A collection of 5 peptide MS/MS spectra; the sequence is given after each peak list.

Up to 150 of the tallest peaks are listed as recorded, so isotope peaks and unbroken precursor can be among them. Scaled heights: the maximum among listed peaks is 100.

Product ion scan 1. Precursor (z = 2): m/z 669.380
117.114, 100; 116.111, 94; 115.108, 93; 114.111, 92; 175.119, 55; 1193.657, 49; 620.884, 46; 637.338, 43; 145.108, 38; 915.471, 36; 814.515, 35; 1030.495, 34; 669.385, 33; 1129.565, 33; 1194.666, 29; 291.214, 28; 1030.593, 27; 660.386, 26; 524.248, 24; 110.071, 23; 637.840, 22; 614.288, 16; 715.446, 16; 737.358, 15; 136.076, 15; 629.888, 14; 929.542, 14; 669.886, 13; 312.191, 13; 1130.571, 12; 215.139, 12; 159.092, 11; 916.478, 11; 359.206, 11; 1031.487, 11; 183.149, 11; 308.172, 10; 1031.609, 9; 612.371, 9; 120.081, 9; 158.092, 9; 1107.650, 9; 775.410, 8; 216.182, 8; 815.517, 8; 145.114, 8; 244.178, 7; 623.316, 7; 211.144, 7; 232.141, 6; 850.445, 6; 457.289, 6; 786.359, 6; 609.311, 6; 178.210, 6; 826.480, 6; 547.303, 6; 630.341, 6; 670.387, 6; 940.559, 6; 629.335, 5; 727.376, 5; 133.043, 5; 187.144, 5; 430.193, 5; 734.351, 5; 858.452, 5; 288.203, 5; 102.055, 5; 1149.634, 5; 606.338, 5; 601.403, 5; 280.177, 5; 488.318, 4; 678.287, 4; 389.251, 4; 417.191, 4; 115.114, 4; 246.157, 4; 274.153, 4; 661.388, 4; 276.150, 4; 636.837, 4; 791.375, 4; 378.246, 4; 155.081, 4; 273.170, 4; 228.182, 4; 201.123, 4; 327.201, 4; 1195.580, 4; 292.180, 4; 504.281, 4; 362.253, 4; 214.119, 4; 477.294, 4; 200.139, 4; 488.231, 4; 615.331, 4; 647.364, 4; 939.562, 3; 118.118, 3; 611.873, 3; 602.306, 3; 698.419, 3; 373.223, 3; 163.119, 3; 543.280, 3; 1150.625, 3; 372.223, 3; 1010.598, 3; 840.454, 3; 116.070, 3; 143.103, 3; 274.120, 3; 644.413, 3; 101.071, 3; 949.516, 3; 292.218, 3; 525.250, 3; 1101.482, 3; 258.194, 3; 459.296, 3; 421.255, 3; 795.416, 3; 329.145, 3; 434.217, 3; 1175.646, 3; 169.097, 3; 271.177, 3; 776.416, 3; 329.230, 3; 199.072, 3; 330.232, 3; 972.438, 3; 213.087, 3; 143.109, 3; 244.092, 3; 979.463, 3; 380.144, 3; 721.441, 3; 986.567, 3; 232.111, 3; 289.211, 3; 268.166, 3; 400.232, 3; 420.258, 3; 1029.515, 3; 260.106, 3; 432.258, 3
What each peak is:
y1 +R	175.119
y2 +I	288.203
y3 +T	389.251
y4 +V	488.318
y5 +I	601.403
y6 +N	715.446
y7 +V	814.515
y8 +D	929.542
y9 +T	1030.593
b1 +(itraq4)-Y	308.172
b3 +TD	524.248
b4 +V	623.316
b5 +N	737.358
b6 +I	850.445
b7 +V	949.516
y1-NH3	158.092
y2-NH3	271.177
y3-NH3	372.223
y6-NH3	698.419
a1	280.177
precursor^2	669.385
VNI internal	327.201
DVN internal	329.145
TDVN internal	430.193
Imm-Y	136.076
tag ion	145.108
reporter ion	114.111
reporter ion	115.108
reporter ion	115.114
reporter ion	116.111
reporter ion	117.114
reporter ion+i	118.118
b3+i	525.250
precursor^2+i	669.886
precursor^2+2i	670.387
y7+i	815.517
Leading candidate: (itraq4)-YTDVNIVTIR
Probability: 0.99

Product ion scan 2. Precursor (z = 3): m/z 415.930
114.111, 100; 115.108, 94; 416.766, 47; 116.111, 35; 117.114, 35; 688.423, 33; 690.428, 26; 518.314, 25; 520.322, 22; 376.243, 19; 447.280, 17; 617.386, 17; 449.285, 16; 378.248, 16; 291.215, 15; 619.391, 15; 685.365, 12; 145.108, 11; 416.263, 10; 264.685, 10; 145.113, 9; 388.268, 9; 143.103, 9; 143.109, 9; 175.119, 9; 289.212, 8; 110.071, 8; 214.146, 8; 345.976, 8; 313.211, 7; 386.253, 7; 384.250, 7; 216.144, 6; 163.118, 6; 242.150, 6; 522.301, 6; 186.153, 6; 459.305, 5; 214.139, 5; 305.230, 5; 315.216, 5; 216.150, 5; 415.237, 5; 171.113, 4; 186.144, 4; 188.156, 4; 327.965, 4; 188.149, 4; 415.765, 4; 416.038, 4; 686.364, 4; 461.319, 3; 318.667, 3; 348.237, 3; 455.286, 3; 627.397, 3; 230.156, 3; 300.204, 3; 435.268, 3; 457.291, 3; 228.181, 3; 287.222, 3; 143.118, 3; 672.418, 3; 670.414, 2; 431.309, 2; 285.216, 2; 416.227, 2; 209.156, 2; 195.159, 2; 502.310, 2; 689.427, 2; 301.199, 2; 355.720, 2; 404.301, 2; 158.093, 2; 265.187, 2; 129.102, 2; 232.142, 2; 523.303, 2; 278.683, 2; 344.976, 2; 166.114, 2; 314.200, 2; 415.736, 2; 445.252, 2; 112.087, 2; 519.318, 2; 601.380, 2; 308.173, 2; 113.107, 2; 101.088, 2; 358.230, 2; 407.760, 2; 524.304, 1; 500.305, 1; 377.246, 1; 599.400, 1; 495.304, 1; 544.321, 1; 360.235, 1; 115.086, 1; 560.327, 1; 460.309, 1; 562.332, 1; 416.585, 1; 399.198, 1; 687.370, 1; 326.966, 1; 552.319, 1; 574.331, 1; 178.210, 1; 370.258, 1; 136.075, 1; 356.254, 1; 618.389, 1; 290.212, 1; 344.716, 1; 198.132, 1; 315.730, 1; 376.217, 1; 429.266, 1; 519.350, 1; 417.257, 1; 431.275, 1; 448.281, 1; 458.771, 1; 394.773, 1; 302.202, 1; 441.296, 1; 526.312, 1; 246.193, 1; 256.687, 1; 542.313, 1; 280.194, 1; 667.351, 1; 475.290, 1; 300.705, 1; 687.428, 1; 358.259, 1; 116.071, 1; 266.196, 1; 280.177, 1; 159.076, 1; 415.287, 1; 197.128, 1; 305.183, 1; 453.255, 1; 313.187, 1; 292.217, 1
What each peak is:
y1 +K(itraq4)	291.215
y3 +PA	459.305
y3^2	230.156
y4^2 +P	278.683
y5 +A	627.397
y5^2	314.200
b1^2 +(itraq4)-K(itraq4)	209.156
b3 +AE	617.386
b4 +A	688.423
b4^2	344.716
y3-H2O	441.296
b4-H2O	670.414
tag ion	145.108
reporter ion	114.111
reporter ion	115.108
reporter ion	116.111
reporter ion	117.114
y1+i	292.217
y3+i	460.309
b3+i	618.389
b3+2i	619.391
b4+i	689.427
b4+2i	690.428
Leading candidate: (itraq4)-K(itraq4)AEAPPAK(itraq4) as its M+2 isotope
Probability: 0.90

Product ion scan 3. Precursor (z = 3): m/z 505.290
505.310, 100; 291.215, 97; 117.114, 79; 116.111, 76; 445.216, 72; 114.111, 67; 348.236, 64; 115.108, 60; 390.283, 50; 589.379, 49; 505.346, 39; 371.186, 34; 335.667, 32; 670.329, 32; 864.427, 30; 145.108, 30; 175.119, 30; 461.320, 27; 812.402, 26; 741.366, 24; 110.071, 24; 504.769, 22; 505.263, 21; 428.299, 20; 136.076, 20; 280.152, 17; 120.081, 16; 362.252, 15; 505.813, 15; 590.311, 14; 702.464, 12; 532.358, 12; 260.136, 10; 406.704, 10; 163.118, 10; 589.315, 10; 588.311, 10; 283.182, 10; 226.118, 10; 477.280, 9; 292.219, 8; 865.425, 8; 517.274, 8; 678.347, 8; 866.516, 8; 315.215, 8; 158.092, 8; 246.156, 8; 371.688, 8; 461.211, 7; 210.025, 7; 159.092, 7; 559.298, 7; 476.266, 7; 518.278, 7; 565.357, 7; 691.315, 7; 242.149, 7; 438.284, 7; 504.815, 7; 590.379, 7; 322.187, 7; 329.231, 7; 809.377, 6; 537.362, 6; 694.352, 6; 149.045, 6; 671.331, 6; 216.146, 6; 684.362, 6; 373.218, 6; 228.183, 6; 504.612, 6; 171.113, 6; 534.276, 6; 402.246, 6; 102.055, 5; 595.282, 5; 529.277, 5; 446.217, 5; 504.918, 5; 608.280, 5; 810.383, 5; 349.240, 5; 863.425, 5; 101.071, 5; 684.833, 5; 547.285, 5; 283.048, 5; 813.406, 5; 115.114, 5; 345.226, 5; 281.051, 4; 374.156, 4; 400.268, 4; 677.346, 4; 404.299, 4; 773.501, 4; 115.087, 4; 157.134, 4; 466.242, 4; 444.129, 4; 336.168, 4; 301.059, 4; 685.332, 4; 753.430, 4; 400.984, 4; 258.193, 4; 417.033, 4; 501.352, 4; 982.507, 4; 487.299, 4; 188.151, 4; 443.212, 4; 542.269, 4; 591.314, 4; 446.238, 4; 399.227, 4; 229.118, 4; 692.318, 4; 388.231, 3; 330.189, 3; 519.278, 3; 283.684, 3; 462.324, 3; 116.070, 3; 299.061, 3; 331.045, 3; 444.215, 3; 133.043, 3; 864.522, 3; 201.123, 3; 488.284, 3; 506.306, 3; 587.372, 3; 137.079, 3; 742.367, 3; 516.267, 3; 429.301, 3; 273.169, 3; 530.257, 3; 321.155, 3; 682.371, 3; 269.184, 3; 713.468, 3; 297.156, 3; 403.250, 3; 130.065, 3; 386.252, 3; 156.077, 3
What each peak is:
y1 +K(itraq4)	291.215
y2 +G	348.236
y3 +L	461.320
y4 +A	532.358
y5 +G	589.379
y6 +L	702.464
y7 +A	773.501
b2 +(itraq4)-GQ	330.189
b3 +D	445.216
b4 +P	542.269
b5 +Q	670.329
b6 +A	741.366
b7 +A	812.402
b9 +LG	982.507
ALG internal	242.149
PQA internal	297.156
Imm-Q	101.071
tag ion	145.108
reporter ion	114.111
reporter ion	115.108
reporter ion	115.114
reporter ion	116.111
reporter ion	117.114
y1+i	292.219
y2+i	349.240
b3+i	446.217
y3+i	462.324
y5+i	590.379
b5+i	671.331
b6+i	742.367
b7+i	813.406
Leading candidate: (itraq4)-GQDPQAALGALGK(itraq4)
Probability: 0.99

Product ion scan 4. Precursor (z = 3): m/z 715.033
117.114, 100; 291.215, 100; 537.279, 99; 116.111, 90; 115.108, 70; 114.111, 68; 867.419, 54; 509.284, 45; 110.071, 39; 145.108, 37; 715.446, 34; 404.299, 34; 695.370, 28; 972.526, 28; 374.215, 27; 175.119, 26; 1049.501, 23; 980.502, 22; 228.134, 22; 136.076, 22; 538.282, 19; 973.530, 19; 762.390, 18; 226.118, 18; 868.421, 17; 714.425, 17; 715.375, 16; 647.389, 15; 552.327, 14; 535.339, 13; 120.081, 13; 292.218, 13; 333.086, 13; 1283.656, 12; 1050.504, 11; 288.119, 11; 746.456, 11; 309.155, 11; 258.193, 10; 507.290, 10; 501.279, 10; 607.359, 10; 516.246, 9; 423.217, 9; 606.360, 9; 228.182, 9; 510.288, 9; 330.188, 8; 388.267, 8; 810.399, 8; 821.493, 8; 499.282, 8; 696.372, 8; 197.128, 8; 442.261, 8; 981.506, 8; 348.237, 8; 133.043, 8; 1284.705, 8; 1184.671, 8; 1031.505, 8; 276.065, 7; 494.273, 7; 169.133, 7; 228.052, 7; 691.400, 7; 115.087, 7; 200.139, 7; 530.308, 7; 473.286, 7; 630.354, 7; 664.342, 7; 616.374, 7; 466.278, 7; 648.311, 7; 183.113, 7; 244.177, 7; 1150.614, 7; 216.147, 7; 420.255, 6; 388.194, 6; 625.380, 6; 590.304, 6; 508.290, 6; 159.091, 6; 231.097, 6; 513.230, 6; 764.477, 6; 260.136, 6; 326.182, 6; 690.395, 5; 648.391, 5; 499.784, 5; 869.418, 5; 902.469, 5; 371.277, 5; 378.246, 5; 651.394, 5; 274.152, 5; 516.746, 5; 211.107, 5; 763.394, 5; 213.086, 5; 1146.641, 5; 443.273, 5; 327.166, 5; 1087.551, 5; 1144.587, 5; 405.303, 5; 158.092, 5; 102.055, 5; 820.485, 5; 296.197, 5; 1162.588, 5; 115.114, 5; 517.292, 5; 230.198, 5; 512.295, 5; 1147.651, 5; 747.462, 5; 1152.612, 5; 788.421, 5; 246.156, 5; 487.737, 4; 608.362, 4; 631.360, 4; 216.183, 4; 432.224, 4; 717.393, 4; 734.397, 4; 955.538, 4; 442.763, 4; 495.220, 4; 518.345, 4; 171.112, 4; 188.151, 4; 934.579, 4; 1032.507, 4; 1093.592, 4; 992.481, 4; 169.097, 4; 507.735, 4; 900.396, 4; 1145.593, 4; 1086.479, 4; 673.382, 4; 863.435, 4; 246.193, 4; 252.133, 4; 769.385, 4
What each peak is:
y1 +K(itraq4)	291.215
y2 +L	404.299
y3 +M	535.339
y4 +C(cam)	695.370
y5 +D	810.399
y6 +G	867.419
y7 +L	980.502
y8 +L	1093.592
y9 +G	1150.614
b1 +(itraq4)-A	216.147
b3 +TG	374.215
b4 +Y	537.279
b6 +PQ	762.390
b7 +T	863.435
b8 +E	992.481
b9 +G	1049.501
b10 +L	1162.588
a1	188.151
a4	509.284
a6	734.397
TEG internal	288.119
PQT-H2O internal	309.155
PQT internal	327.166
GDC(cam) internal	333.086
PQTEG internal	513.230
Imm-E	102.055
Imm-C(cam)	133.043
Imm-Y	136.076
tag ion	145.108
reporter ion	114.111
reporter ion	115.108
reporter ion	115.114
reporter ion	116.111
reporter ion	117.114
y1+i	292.218
y2+i	405.303
a4+i	510.288
b4+i	538.282
y4+i	696.372
b6+i	763.394
y6+i	868.421
y6+2i	869.418
y7+i	981.506
b9+i	1050.504
Leading candidate: (itraq4)-ATGYPQTEGLLGDC(cam)MLK(itraq4) as its M+1 isotope
Probability: 0.99

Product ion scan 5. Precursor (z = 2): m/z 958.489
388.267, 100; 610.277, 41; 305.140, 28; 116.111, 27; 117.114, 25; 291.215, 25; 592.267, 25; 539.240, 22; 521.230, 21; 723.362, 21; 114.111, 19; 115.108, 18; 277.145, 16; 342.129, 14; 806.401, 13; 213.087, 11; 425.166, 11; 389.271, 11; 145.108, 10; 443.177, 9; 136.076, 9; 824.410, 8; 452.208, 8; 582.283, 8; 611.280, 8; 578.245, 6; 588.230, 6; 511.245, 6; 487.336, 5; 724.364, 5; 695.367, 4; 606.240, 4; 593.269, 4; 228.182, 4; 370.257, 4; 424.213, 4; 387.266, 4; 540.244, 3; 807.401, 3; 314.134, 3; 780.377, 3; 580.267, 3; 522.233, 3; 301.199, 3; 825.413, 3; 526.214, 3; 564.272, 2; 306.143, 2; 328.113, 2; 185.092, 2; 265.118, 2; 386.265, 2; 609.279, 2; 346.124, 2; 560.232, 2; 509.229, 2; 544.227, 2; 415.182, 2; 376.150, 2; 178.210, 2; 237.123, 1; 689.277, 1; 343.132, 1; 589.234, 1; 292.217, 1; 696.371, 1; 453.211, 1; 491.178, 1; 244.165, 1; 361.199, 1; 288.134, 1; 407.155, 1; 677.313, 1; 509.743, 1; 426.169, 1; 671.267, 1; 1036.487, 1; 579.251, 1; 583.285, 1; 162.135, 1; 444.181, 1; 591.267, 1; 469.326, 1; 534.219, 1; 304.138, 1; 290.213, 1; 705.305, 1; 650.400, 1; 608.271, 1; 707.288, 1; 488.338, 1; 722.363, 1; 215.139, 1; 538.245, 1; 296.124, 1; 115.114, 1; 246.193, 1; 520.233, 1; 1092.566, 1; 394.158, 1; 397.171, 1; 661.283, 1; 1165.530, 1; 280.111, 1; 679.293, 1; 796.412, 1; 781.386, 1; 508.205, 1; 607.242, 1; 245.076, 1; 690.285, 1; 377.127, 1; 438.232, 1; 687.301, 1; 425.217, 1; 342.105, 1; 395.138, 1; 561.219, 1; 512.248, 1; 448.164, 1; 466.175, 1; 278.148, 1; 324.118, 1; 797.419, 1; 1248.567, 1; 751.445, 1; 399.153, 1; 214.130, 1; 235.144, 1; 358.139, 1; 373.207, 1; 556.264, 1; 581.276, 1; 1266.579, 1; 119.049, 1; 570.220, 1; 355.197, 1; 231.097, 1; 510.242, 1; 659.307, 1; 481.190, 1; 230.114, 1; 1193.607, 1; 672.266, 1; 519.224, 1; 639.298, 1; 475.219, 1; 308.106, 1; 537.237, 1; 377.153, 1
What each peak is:
y1 +K(itraq4)	291.215
y2 +P	388.267
y3 +V	487.336
y4 +Y	650.400
y5 +T	751.445
y8 +PDE	1092.566
y9 +T	1193.607
b1 +(itraq4)-C(cam)	305.140
b2 +F	452.208
b3 +S	539.240
b4 +A	610.277
b5 +L	723.362
b6 +T	824.410
b8 +PD	1036.487
b9 +E	1165.530
b10 +T	1266.579
y2-H2O	370.257
y3-H2O	469.326
b3-H2O	521.230
b4-H2O	592.267
b6-H2O	806.401
b10-H2O	1248.567
a1	277.145
a2	424.213
a3	511.245
a4	582.283
a5	695.367
a6	796.412
PD-CO internal	185.092
PD internal	213.087
LT internal	215.139
ET internal	231.097
TY-CO internal	237.123
DE internal	245.076
TY internal	265.118
FSA-H2O internal	288.134
TPD-H2O internal	296.124
FSA internal	306.143
TPD internal	314.134
PDE-H2O internal	324.118
DET-H2O internal	328.113
PDE internal	342.129
DET internal	346.124
SALT internal	373.207
ETY-H2O internal	376.150
ETY internal	394.158
TPDE internal	443.177
PDETY internal	606.240
PDETYV internal	705.305
Imm-Y	136.076
tag ion	145.108
reporter ion	114.111
reporter ion	115.108
reporter ion	115.114
reporter ion	116.111
reporter ion	117.114
a1+i	278.148
y1+i	292.217
PDE internal+i	343.132
ETY-H2O internal+i	377.153
y2+i	389.271
a2+i	425.217
TPDE internal+i	444.181
b2+i	453.211
y3+i	488.338
a3+i	512.248
b3-H2O+i	522.233
b3+i	540.244
a4+i	583.285
b4-H2O+i	593.269
PDETY internal+i	607.242
b4+i	611.280
a5+i	696.371
b5+i	724.364
a6+i	797.419
b6-H2O+i	807.401
b6+i	825.413
Leading candidate: (itraq4)-C(cam)FSALTPDETYVPK(itraq4)
Probability: 0.99

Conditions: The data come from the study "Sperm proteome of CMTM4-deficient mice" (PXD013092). Sampled organism(s): Mus musculus. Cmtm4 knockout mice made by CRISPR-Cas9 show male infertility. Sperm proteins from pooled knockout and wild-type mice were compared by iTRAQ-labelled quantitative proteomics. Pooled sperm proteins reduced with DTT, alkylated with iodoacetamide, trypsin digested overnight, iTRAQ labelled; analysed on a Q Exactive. Conditions of this sample: material: sperm; itraq mix: Cmtm4 knockout and wild type. Enzyme used for proteolysis: trypsin. Which instrument? Q Exactive.